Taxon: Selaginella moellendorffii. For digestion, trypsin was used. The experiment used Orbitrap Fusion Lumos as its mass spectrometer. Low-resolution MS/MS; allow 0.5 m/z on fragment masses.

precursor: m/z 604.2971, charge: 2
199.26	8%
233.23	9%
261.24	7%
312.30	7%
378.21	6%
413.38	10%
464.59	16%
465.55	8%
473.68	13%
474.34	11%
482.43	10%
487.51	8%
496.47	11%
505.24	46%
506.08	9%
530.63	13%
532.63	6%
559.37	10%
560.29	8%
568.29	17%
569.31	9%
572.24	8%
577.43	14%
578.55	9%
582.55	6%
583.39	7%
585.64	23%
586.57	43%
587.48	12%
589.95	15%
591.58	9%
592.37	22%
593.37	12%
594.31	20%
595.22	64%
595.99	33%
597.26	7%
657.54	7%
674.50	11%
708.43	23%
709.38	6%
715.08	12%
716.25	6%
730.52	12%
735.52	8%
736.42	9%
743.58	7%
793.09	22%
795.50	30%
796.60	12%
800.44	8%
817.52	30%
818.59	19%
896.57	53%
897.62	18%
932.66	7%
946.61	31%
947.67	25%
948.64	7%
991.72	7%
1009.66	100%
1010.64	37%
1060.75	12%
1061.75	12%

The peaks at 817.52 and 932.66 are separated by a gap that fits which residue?
The spacing of 115.14 matches aspartate (D), whose residue mass is 115.03.

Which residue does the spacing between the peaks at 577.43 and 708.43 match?
Spacing 131.00 -> methionine (M), residue mass 131.04.

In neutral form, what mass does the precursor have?
The expression (m/z − 1.00728) × 2 evaluates to 1206.580 Da.

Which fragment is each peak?
577.43,y5
708.43,y6
795.50,y7
896.57,y8
1009.66,y9
505.24,y9^2+
199.26,b2
312.30,b3
413.38,b4
817.52,b8
932.66,b9
559.37,y5-H2O
991.72,y9-H2O
482.43,b5-H2O
595.22,prec-H2O^2+
709.38,y6 isotope
796.60,y7 isotope
818.59,b8 isotope
897.62,y8 isotope
1010.64,y9 isotope

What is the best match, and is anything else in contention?
VVITSMDADEK
Reliability: 0.99

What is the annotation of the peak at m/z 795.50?
Ion y7 is the peak at m/z 795.50: the last 7 residues (SMDADEK), charge 1+.

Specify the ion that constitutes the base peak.
Assignment for m/z 1009.66: y9, i.e. the last 9 residues (ITSMDADEK), charge 1+.

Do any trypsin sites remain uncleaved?
It has none.